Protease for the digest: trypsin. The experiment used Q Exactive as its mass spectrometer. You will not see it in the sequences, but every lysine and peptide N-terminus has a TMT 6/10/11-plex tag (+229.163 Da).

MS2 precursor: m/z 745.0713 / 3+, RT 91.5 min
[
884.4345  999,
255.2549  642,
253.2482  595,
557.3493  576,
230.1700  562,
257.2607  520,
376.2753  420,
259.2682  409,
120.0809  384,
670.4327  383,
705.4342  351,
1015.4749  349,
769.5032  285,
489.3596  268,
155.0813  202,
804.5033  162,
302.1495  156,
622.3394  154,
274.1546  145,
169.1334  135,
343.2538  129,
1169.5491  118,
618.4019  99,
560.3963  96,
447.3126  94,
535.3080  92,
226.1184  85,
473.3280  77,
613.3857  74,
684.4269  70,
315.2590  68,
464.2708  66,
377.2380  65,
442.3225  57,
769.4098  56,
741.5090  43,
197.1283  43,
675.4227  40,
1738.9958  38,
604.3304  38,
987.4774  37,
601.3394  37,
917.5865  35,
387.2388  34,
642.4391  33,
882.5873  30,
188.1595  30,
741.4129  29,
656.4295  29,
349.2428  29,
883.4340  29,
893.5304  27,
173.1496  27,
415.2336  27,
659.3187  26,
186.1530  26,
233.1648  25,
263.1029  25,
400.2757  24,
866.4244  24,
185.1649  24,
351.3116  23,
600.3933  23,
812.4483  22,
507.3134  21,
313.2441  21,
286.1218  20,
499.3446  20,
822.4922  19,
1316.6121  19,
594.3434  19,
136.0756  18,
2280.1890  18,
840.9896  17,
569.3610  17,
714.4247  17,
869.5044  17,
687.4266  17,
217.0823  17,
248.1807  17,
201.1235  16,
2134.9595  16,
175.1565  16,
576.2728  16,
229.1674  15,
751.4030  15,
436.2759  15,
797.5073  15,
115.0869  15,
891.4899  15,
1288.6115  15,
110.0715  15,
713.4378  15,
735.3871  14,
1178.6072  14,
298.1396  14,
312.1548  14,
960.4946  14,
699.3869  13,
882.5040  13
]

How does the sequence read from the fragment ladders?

Since the precursor at m/z 745.0713 has charge 3+, its neutral mass is 2232.192 Da.

For the y series, read from the C-terminus and start from water plus a proton (19.018):
y1 376.2753: +357.2575 = K(+229.16)
y2 489.3596: +113.0843 = L/I
y3 618.4019: +129.0423 = E
y4 705.4342: +87.0323 = S
y5 804.5033: +99.0691 = V
y6 917.5865: +113.0832 = L/I
Intact peptide (MH+) less the final y ion: 1315.61 = a gap that this step does not resolve

From the N-terminus, the b series, with one proton (1.007) as its origin:
b1 377.2380: +376.2307 = F with the terminal +229.16
b2 464.2708: +87.0328 = S
b3 535.3080: +71.0372 = A
b4 622.3394: +87.0314 = S
b5 769.4098: +147.0704 = F
b6 884.4345: +115.0247 = D
b7 1015.4749: +131.0404 = M
b9 1169.5491: +154.0742 = a gap that may be G + P (this step gives no order)
b10 1316.6121: +147.0630 = F

Combined: FSASFDM(154.0742 Da)FLVSELK. These steps give only the mass of each gap. Leu and Ile weigh the same, so both are written L.

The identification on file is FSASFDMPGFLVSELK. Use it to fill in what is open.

154.0742 Da is PG, whose residues add up to 154.074.
Total: 2232.191 Da calculated, 2232.192 Da from the precursor.

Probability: 99%
What each peak is: imm(F) 120.0809; whole tag 230.1700; internal MPG 286.1218; internal PGF 302.1495; a1 349.2428; y1 376.2753; b1 377.2380; internal PGFL 415.2336; a2 436.2759; b2 464.2708; y2 489.3596; a3 507.3134; b3 535.3080; a4 594.3434; y3-H2O 600.3933; b4-H2O 604.3304; y3 618.4019; b4 622.3394; y4-H2O 687.4266; y4 705.4342; a5 741.4129; b5-H2O 751.4030; b5 769.4098; y5 804.5033; b6-H2O 866.4244; b6 884.4345; y6 917.5865; a7 987.4774; b7 1015.4749; b9 1169.5491; b10 1316.6121
Likely interfering peptide: IGVNAIPQIEEVNIFKDDVVIQFSNPK (5+, m/z 743.63): b2 400.2757; y2 473.3280; b3 499.3446; b4 613.3857; b5 684.4269; b6 797.5073